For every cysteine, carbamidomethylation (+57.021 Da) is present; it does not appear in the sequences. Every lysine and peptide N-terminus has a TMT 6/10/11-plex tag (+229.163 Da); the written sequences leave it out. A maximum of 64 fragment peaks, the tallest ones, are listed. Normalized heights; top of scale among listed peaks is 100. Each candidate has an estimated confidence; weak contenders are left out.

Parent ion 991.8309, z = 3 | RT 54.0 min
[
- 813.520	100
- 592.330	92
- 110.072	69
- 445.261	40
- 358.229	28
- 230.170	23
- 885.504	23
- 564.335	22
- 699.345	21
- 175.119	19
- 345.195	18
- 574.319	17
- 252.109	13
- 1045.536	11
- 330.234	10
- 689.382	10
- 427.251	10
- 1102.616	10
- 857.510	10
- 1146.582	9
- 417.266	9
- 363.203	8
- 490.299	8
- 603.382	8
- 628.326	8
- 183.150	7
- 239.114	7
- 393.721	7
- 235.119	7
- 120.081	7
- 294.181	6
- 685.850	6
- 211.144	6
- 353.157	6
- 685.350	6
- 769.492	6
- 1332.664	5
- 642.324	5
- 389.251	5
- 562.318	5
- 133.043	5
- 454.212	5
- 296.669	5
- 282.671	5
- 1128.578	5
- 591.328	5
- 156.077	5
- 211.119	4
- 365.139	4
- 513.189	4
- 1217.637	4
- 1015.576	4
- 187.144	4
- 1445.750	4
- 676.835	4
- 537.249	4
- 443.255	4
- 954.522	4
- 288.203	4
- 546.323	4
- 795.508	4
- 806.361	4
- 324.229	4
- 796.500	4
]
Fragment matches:
ion	m/z
y1 +R	175.119
y2 +I	288.203
y3 +T	389.251
y4 +T	490.299
y5 +L	603.382
y7 +PI	813.520
y9 +SD	1015.576
y10 +S	1102.616
y11 +D	1217.637
y12 +D	1332.664
y13 +L	1445.750
b1 +Q	358.229
b2 +S	445.261
b3 +F	592.330
b4 +P	689.382
b6 +PV	885.504
b7 +C	1045.536
b8 +T	1146.582
b9 2+ +H	642.324
b10 2+ +N	699.345
y7-H2O	795.508
y7-NH3	796.500
b2-H2O	427.251
b3-H2O	574.319
b8-H2O	1128.578
a1	330.234
a2	417.266
a3	564.335
a6	857.510
internal-PI-CO	183.150
internal-TH-CO	211.119
internal-PI	211.144
internal-TH	239.114
internal-HN	252.109
internal-PPV	294.181
internal-PIL	324.229
internal-THN	353.157
internal-PPVC	454.212
internal-CTHN	513.189
H immonium	110.072
F immonium	120.081
C(cam) immonium	133.043
whole tag	230.170
Suggested sequence: QSFPPVCTHNMLDDSSDPILTTIR
Probability correct: 0.99
Modifications: only the fixed ones; Formula: C125[13C]4H206N33[15N]O42S2; Calculated monoisotopic mass: 2972.4575 Da; Precursor mass error: +4.5 ppm; Cleavages seen: 20 of 23; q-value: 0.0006

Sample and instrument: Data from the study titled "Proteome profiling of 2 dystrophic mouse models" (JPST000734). Sampled organism(s): Mus musculus. Sample conditions: strain: C57BL/6 background; material: tibialis anterior muscle; health: mixed: healthy and Duchenne muscular dystrophy models; time: 16 weeks of age; multiplexed genotypes: wild type, mdx, mdx52 (3 mice each); fraction: IEF fraction 44. The enzyme used for digestion was trypsin. The peptide ions were fragmented by HCD; the mass spectrometer was Q Exactive.